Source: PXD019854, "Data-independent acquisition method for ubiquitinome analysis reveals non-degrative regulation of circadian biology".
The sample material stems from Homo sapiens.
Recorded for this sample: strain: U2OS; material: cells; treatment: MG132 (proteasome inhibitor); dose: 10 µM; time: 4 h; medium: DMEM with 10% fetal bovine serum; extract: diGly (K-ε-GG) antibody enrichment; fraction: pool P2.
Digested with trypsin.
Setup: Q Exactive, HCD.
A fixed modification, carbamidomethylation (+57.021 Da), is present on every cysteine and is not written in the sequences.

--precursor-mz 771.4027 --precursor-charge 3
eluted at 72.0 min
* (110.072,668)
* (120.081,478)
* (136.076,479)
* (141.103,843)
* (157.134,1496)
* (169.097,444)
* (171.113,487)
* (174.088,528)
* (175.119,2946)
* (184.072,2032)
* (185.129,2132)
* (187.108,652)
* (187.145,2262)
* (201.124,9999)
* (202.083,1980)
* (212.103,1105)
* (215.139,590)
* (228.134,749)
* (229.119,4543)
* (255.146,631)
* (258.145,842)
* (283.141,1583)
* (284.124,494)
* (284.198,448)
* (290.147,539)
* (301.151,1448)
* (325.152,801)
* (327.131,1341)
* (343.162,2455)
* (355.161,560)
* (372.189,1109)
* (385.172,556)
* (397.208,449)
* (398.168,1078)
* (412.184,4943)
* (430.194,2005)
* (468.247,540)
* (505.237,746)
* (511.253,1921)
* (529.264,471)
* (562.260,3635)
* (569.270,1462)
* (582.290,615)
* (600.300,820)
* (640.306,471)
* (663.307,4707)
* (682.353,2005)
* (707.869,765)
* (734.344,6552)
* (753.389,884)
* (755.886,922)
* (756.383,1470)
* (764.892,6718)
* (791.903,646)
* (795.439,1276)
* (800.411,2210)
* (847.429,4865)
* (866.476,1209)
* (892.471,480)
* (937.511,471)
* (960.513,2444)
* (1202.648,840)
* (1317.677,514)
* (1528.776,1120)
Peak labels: 141.103 -> internal AP-CO | 157.134 -> internal AI-CO | 169.097 -> internal AP | 171.113 -> internal VA | 174.088 -> internal NS-CO | 175.119 -> y1+ | 184.072 -> internal NS-H2O | 185.129 -> internal AI | 187.108 -> internal SV | 201.124 -> a2+ | 202.083 -> internal NS | 212.103 -> internal PN | 228.134 -> internal IN | 229.119 -> b2+ | 258.145 -> internal SVA | 283.141 -> internal APN | 284.198 -> internal VAI | 290.147 -> y2+ | 301.151 -> internal NSV | 325.152 -> b3-H2O+ | 327.131 -> internal PND | 343.162 -> b3+ | 372.189 -> internal NSVA | 398.168 -> internal APND | 412.184 -> b4-H2O+ | 430.194 -> b4+ | 505.237 -> y4+ | 511.253 -> b5-H2O+ | 529.264 -> b5+ | 562.260 -> y5+ | 569.270 -> internal PNDK(gg) | 582.290 -> b6-H2O+ | 600.300 -> b6+ | 663.307 -> y6+ | 682.353 -> internal PNDK(gg)L | 734.344 -> y7+ | 755.886 -> y13-H2O++ | 756.383 -> y13-NH3++ | 764.892 -> y13++ | 791.903 -> y14-NH3++ | 795.439 -> internal PNDK(gg)LL | 800.411 -> y14++ | 847.429 -> y8+ | 892.471 -> y16++ | 960.513 -> y9+ | 1202.648 -> y10+ | 1317.677 -> y11+ | 1528.776 -> y13+
Sequence: DINSVAIAPNDK(gg)LLATGSQDR [99%]
Mods: a diglycine remnant of ubiquitin on K12
Theoretical neutral mass: 2311.1768 Da
Precursor error: +4.1 ppm
Organism: Homo sapiens
Measured neutral mass: 2311.186 Da